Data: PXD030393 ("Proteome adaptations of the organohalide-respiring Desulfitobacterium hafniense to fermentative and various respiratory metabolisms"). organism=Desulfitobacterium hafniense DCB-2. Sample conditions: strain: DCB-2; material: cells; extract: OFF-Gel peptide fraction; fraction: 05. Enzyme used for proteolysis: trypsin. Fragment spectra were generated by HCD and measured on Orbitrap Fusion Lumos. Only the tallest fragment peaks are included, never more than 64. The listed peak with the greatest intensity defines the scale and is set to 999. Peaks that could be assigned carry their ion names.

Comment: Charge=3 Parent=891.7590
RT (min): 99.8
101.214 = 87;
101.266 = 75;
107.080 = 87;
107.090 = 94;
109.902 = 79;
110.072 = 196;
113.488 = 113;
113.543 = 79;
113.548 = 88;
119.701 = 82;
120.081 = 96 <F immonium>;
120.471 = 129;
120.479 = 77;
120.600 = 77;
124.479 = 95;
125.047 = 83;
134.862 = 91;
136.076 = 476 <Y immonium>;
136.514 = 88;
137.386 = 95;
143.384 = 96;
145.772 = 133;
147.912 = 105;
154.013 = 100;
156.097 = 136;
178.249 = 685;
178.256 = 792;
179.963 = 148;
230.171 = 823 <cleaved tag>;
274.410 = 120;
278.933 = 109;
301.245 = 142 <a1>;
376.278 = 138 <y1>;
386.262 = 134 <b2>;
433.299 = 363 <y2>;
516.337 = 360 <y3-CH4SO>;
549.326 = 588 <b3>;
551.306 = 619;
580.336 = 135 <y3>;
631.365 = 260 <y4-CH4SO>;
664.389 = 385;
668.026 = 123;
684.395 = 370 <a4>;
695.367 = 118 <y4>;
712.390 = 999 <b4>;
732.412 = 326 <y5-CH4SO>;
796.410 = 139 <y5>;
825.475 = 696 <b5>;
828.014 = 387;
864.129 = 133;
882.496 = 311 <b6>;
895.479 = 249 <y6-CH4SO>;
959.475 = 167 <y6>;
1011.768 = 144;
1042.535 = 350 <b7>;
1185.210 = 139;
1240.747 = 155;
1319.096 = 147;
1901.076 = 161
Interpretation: [TMT6plex]-VGYYIGC[Carbamidomethyl]M[Oxidation]TNYFYTDM[Oxidation]GK[TMT6plex]
Confidence: confident, 99%
Theoretical neutral mass: 2672.2367 Da
Explained intensity: 53%
Bond coverage: 12 of 17
Protein match: Glycolate oxidase iron-sulfur subunit (Dhaf_4517, B8FWM0)
Protein positions: 182-199
Order taken from the database: V1-G2, M8-F12